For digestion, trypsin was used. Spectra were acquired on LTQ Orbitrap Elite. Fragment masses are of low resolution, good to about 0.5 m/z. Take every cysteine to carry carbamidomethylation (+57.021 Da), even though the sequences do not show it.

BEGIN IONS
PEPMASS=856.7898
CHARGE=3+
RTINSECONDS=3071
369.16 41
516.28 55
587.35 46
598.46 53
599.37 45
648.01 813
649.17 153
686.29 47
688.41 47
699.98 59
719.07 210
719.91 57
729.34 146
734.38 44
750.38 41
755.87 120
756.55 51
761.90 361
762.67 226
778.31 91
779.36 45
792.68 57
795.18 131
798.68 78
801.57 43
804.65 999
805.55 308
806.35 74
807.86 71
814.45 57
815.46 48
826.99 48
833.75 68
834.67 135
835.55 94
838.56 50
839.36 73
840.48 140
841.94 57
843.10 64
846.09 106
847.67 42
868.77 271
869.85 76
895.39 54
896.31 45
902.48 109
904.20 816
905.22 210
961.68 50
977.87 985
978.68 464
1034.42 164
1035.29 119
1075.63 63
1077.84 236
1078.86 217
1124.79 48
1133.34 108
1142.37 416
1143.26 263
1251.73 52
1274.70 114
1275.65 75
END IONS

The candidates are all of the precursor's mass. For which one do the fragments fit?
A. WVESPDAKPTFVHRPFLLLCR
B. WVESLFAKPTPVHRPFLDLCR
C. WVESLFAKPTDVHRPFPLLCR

Answer: C
Count of matched b and y ions: 5 for A, 11 for B and 16 for C.

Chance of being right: 99%
Fragment ions: 648.01 y10^2+ | 719.07 y18^3+ | 755.87 y12^2+ or b13^2+ | 761.90 y19^3+ | 795.18 y20^3+ | 804.65 y13^2+ | 868.77 y14^2+ | 902.48 y7 | 904.20 y15^2+ | 961.68 b8 | 977.87 y16^2+ | 1034.42 y17^2+ | 1077.84 y18^2+ | 1133.34 y19-18^2+ | 1142.37 y19^2+ | 1274.70 b11 | 1275.65 b11 13C